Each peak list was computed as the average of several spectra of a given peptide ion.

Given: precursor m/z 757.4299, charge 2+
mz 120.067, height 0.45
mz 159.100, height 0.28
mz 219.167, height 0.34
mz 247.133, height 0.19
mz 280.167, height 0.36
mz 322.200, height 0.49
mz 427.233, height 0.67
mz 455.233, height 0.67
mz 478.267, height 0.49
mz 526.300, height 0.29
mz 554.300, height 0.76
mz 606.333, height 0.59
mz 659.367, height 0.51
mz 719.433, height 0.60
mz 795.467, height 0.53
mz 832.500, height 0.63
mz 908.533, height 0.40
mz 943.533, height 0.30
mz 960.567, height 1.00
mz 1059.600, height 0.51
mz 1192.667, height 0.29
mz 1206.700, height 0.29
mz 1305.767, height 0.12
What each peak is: y2+ (322.20), y4+ (478.27), y5+ (606.33), y6+ (719.43), y7+ (832.50), y8+ (960.57), y9+ (1059.60), y10+ (1206.70), y11+ (1305.77), b4+ (455.23), b5+ (554.30), b7+ (795.47), b8+ (908.53), b11+ (1192.67), y8-NH3+ (943.53), a3+ (280.17), a4+ (427.23), a5+ (526.30)
First choice: Q[Gln->pyro-Glu]PVFVQLLQGVFR, 99%
Intensity explained: 84%; Backbone bonds with an ion: 9 of 12

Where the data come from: The biological source of the sample is Rattus norvegicus. Fragmentation: CID.